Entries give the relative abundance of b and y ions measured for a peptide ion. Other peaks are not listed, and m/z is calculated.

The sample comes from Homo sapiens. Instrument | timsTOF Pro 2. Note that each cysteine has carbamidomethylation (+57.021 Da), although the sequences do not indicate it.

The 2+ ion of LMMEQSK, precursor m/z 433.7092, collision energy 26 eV
234.145 26 y2
362.203 12 y3
376.172 5 b3
491.246 18 y4
622.286 100 y5
753.327 42 y6

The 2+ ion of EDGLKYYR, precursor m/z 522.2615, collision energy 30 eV
302.098 37 b3
338.182 50 y2
415.182 44 b4
501.246 100 y3
629.341 94 y4
706.341 27 b6
742.425 66 y5
799.446 58 y6
869.404 46 b7
914.473 9 y7

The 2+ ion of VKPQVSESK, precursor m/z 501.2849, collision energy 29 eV
228.171 6 b2
234.145 6 y2
363.187 3 y3
450.219 6 y4
549.288 17 y5
639.382 5 b6
677.346 18 y6
768.425 8 b7
774.399 100 y7
855.457 4 b8
902.494 5 y8

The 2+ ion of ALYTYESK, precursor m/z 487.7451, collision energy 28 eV
234.145 62 y2
363.187 21 y3
526.251 48 y4
627.298 100 y5
741.345 27 b6
790.362 97 y6
903.446 26 y7

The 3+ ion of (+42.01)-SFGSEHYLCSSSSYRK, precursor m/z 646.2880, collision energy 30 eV
277.118 23 b2
334.140 16 b3
344.140 30 b6(2+)
364.190 17 y6(2+)
407.706 21 y7(2+)
421.172 33 b4
466.277 15 y3
487.722 29 y8(2+)
553.309 25 y4
625.795 27 y10(2+)
640.341 19 y5
687.273 18 b6
694.325 14 y11(2+)
727.373 100 y6
736.293 17 b13(2+)
758.846 17 y12(2+)
802.362 15 y13(2+)
814.405 23 y7
830.873 99 y14(2+)
850.337 26 b7
904.407 32 y15(2+)
963.421 26 b8
974.436 22 y8
1087.520 7 y9
1123.451 22 b9
1210.483 13 b10
1250.583 18 y10
1387.642 13 y11

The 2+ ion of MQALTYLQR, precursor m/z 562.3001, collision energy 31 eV
260.106 23 b2
303.178 6 y2
331.143 22 b3
416.262 10 y3
444.228 6 b4
545.275 8 b5
579.325 8 y4
680.373 53 y5
793.457 45 y6
864.494 100 y7
992.552 17 y8

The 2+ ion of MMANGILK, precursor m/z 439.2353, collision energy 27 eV
260.197 5 y2
263.088 4 b2
334.125 4 b3
373.281 9 y3
430.302 7 y4
505.190 4 b5
544.345 17 y5
615.382 100 y6
618.274 2 b6
746.423 51 y7